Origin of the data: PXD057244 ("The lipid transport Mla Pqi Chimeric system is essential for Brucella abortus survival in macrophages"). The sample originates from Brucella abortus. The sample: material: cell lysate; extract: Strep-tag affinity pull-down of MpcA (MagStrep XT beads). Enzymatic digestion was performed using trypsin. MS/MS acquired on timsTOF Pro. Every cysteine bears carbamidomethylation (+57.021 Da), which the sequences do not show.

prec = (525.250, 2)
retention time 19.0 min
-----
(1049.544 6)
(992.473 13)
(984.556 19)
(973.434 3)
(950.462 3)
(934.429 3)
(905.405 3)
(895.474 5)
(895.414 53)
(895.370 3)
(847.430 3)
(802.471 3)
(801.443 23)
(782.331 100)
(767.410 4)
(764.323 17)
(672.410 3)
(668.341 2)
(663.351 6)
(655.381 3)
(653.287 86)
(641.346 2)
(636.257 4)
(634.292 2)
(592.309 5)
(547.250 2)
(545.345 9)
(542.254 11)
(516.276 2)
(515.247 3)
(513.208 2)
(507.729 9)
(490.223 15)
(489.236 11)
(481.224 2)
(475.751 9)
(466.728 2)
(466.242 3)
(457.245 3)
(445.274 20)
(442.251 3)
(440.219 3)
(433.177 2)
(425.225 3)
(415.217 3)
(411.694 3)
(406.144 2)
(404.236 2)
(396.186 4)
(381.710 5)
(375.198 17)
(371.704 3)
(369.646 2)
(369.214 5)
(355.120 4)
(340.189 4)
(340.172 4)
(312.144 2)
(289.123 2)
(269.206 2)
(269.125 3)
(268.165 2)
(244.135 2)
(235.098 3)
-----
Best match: GPLEYDAER (confidence 0.99)
Mods: none | Theoretical neutral mass: 1048.4825 Da | Intensity explained: 57% | Bond coverage: 6 of 8 | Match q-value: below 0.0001 | Source protein: UPF0434 protein BruAb2_0341 (BruAb2_0341, Q579B2) | Taxon: Brucella abortus | Residues the ladder does not order: A7-R9
Ions assigned:
- 375.20: y3
- 490.22: y4
- 653.29: y5
- 782.33: y6
- 895.41: y7
- 992.47: y8
- 268.17: b3
- 636.26: y5-NH3
- 764.32: y6-H2O
- 542.25: b5-H2O
- 340.19: int. PLE